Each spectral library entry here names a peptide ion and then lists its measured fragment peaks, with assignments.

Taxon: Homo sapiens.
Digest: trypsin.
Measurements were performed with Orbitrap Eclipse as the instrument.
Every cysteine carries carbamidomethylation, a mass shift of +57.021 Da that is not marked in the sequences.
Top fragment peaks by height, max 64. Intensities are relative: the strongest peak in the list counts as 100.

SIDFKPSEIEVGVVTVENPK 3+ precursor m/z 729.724
173.129(28%) <a(2)>
201.124(19%) <b(2)>
244.166(15%) <y(2)>
256.166(5%) <internal VGV>
276.171(3%) <internal FK>
314.135(2%) <internal PSE>
316.151(9%) <b(3)>
339.203(4%)
341.183(4%) <y(3)-NH3>
357.214(3%) <internal GVVT>
358.209(20%) <y(3)>
391.198(3%) <internal DFK>
393.722(4%) <y(7)++>
427.220(3%) <internal PSEI>
435.225(3%) <a(4)>
438.272(3%)
463.220(7%) <b(4)>
469.242(3%) <y(4)-H2O>
487.252(21%) <y(4)>
509.267(4%) <b(9)++>
521.302(5%) <y(10)++>
555.315(4%)
556.263(7%) <internal PSEIE>
559.791(4%)
573.789(22%) <b(10)++>
586.321(32%) <y(5)>
591.315(7%) <b(5)>
623.323(10%) <b(11)++>
642.829(4%) <b(12)-H2O++>
651.834(32%) <b(12)++>
655.331(6%) <internal PSEIEV>
684.358(7%)
687.369(100%) <y(6)>
701.368(17%) <b(13)++>
704.327(3%)
712.353(3%)
723.721(3%) <precursor-H2O+++>
750.903(6%) <b(14)++>
751.404(6%) <b(14)++ iso1>
783.426(3%)
786.438(89%) <y(7)>
792.421(5%) <b(15)-H2O++>
801.427(6%) <b(15)++>
811.422(3%)
817.411(4%)
831.427(4%)
840.448(3%)
841.956(4%) <b(16)-H2O++>
842.457(4%) <b(16)-H2O++ iso1>
885.506(22%) <y(8)>
904.443(21%) <b(8)>
942.528(77%) <y(9)>
946.454(14%)
994.026(8%) <y(18)++>
1017.528(18%) <b(9)>
1041.597(15%) <y(10)>
1045.523(4%)
1102.545(6%)
1128.561(3%) <b(10)-H2O>
1146.571(48%) <b(10)>
1170.640(5%) <y(11)>
1245.640(8%) <b(11)>
1302.662(24%) <b(12)>
1401.730(7%) <b(13)>
Certainty: high, 99%

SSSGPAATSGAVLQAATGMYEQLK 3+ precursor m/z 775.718
175.071(5%) <b(2)>
181.540(9%)
200.103(6%) <internal QA>
242.150(22%) <internal LQ>
260.197(8%) <y(2)>
301.114(8%) <b(4)-H2O>
313.187(5%) <internal LQA>
341.218(5%) <internal VLQ>
388.256(11%) <y(3)>
416.214(5%)
437.699(5%)
485.238(9%) <y(8)++>
487.215(7%) <b(6)>
487.233(10%)
517.298(17%) <y(4)>
522.231(7%)
529.298(4%)
540.241(10%) <b(7)-H2O>
543.775(17%)
558.252(22%) <b(7)>
598.799(4%)
607.804(18%)
611.301(9%) <y(11)-H2O++>
620.306(6%) <y(11)++>
623.279(4%)
634.318(6%)
641.289(6%) <b(8)-H2O>
643.323(44%)
657.357(11%)
659.300(12%) <b(8)>
676.338(7%)
678.841(16%)
680.362(30%) <y(5)>
720.360(5%)
728.394(9%)
729.365(11%)
748.871(11%)
749.372(12%)
764.044(6%)
769.714(14%) <precursor-H2O+++>
770.048(30%) <precursor-NH3+++>
799.394(5%)
799.432(7%)
811.402(24%) <y(6)>
856.380(11%) <b(11)-H2O>
868.423(100%) <y(7)>
874.390(22%) <b(11)>
875.445(5%) <y(17)-H2O++>
937.438(9%)
955.448(18%) <b(12)-H2O>
969.471(87%) <y(8)>
973.458(53%) <b(12)>
995.009(5%) <y(20)-H2O++>
1022.498(10%) <y(9)-H2O>
1040.508(72%) <y(9)>
1068.532(8%) <b(13)-H2O>
1086.542(21%) <b(13)>
1093.534(9%) <y(10)-H2O>
1111.545(60%) <y(10)>
1214.601(7%) <b(14)>
1221.593(5%) <y(11)-H2O>
1222.582(11%) <y(11)-NH3>
1239.604(24%) <y(11)>
1352.687(8%) <y(12)>
Certainty: high, 99%